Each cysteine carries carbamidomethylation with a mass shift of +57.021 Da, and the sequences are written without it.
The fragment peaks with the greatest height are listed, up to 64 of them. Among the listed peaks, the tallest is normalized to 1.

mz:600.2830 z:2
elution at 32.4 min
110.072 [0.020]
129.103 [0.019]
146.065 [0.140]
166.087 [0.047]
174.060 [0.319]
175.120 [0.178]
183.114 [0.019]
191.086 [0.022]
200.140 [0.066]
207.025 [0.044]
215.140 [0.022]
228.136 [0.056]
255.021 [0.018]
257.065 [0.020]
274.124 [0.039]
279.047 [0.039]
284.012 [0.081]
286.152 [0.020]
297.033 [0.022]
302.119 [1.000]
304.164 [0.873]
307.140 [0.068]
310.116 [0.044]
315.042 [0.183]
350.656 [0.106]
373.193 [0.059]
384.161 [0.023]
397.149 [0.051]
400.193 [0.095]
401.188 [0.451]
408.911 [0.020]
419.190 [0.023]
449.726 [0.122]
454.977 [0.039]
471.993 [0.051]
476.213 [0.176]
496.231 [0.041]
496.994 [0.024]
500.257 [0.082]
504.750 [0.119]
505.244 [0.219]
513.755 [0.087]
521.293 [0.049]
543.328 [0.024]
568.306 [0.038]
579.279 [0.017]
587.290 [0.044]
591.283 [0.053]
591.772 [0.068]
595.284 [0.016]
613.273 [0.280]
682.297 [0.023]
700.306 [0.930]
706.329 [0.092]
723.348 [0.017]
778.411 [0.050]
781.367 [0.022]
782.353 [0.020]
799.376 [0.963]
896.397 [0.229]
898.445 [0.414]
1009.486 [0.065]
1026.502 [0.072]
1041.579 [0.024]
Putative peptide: [Acetyl]-MQVVSHGDER (99%)
PTMs: acetylation on the N-terminus
Molecular formula: C48H78N16O18S
Protein match: Chondroitin sulfate glucuronyltransferase (CHPF2, Q9P2E5)
Species: Homo sapiens
Order taken from the database: none
Explained peaks: 175.120: y1+, 304.164: y2+, 419.190: y3+, 476.213: y4+, 613.273: y5+, 307.140: y5++, 700.306: y6+, 350.656: y6++, 799.376: y7+, 400.193: y7++, 898.445: y8+, 449.726: y8++, 1026.502: y9+, 513.755: y9++, 174.060: b1+, 302.119: b2+, 401.188: b3+, 500.257: b4+, 587.290: b5+, 781.367: b7+, 896.397: b8+, 286.152: y2-H2O+, 682.297: y6-H2O+, 782.353: y7-NH3+, 1009.486: y9-NH3+, 504.750: y9-H2O++, 505.244: y9-NH3++, 384.161: b3-NH3+, 146.065: a1+, 274.124: a2+, 373.193: a3+, 591.772: parent-NH3++, 200.140: int(QV-CO), 228.136: int(QV), 310.116: int(HGD), 397.149: int(SHGD), 110.072: immonium H

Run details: Source species: Homo sapiens. The peptide ions were fragmented by HCD.